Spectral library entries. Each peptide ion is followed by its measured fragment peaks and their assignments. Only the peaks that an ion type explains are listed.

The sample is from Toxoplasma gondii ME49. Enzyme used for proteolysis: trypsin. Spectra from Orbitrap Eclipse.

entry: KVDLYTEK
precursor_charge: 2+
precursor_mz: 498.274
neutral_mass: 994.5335
peakList:
- [84.044, 9, "Imm-E-H2O"]
- [84.080, 100, "Imm-K-NH3"]
- [86.096, 18, "Imm-L/I"]
- [101.107, 7, "a1"]
- [102.055, 9, "Imm-E"]
- [129.102, 87, "y1-H2O"]
- [130.086, 16, "y1-NH3"]
- [136.075, 16, "Imm-Y"]
- [147.112, 24, "y1"]
- [211.144, 13, "b2-NH3"]
- [228.170, 6, "b2"]
- [258.144, 9, "y2-H2O"]
- [276.156, 11, "y2"]
- [377.204, 18, "y3"]
- [392.184, 7, "int(DLY)"]
- [489.762, 18, "prec-NH3²⁺"]
- [540.266, 12, "y4"]
- [653.352, 15, "y5"]
- [768.378, 55, "y6"]
- [867.446, 51, "y7"]
Confidence: almost certain, 99%

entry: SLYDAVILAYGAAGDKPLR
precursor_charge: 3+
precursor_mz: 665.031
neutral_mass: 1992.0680
peakList:
- [136.075, 49, "Imm-Y"]
- [173.128, 100, "a2"]
- [175.118, 10, "y1"]
- [187.070, 11, "int(DA)"]
- [201.122, 29, "b2"]
- [279.097, 20, "int(YD)"]
- [286.138, 15, "int(DAV)"]
- [350.134, 27, "int(YDA)"]
- [385.260, 11, "y3"]
- [463.220, 9, "int(LYDA)"]
- [513.351, 29, "y4"]
- [524.283, 14, "y10²⁺"]
- [559.801, 15, "y11²⁺"]
- [616.343, 20, "y12²⁺"]
- [672.880, 22, "y13²⁺"]
- [685.400, 15, "y6"]
- [756.437, 19, "y7"]
- [762.397, 9, "b7"]
- [827.477, 12, "y8"]
- [884.491, 53, "y9"]
- [896.979, 10, "y17²⁺"]
- [897.479, 16, "y17²⁺ M+1"]
- [1047.555, 51, "y10"]
- [1118.588, 45, "y11"]
- [1231.671, 26, "y12"]
- [1232.674, 30, "y12 M+1"]
- [1344.745, 18, "y13"]
Confidence: almost certain, 99%

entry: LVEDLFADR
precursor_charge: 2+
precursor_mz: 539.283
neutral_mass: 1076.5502
peakList:
- [84.044, 5, "Imm-E-H2O"]
- [86.096, 58, "Imm-L/I"]
- [120.081, 13, "Imm-F"]
- [175.119, 16, "y1"]
- [185.165, 59, "a2"]
- [213.160, 20, "b2"]
- [361.183, 8, "y3"]
- [508.251, 18, "y4"]
- [621.336, 24, "y5"]
- [736.361, 25, "y6"]
- [847.395, 11, "y7-H2O"]
- [865.403, 100, "y7"]
- [964.470, 18, "y8"]
Confidence: almost certain, 99%

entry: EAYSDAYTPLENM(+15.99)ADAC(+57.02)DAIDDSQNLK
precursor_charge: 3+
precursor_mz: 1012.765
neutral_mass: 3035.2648
peakList:
- [129.102, 16, "y1-H2O"]
- [136.075, 72, "Imm-Y"]
- [147.113, 18, "y1"]
- [201.086, 23, "b2"]
- [274.105, 12, "int(SDA)"]
- [340.187, 25, "int(PLE)"]
- [346.140, 12, "b3-H2O"]
- [347.101, 18, "int(DAC(+57.02))"]
- [374.239, 17, "y3"]
- [437.167, 15, "int(AYSD)"]
- [454.233, 14, "int(PLEN)"]
- [548.204, 26, "b5-H2O"]
- [589.333, 43, "y5"]
- [601.265, 20, "int(PLENM(+15.99))"]
- [619.241, 16, "b6-H2O"]
- [637.250, 16, "b6"]
- [704.362, 55, "y6"]
- [800.311, 18, "b7"]
- [819.385, 100, "y7"]
- [901.352, 16, "b8"]
- [932.471, 55, "y8"]
- [1003.507, 58, "y9"]
- [1068.470, 46, "y19²⁺"]
- [1118.543, 44, "y10"]
- [1278.569, 55, "y11"]
- [1349.602, 53, "y12"]
- [1464.630, 39, "y13"]
- [1535.662, 35, "y14"]
Confidence: almost certain, 99%

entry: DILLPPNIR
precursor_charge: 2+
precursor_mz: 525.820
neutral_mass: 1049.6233
peakList:
- [86.096, 26, "Imm-L/I"]
- [175.118, 5, "y1"]
- [199.180, 9, "int(IL-CO)"]
- [201.123, 31, "a2"]
- [227.174, 4, "int(IL)"]
- [229.118, 42, "b2"]
- [298.679, 18, "y5²⁺"]
- [342.202, 28, "b3"]
- [499.300, 5, "y4"]
- [579.324, 6, "y5-NH3"]
- [596.352, 100, "y5"]
- [709.436, 23, "y6"]
- [822.519, 20, "y7"]
Confidence: almost certain, 99%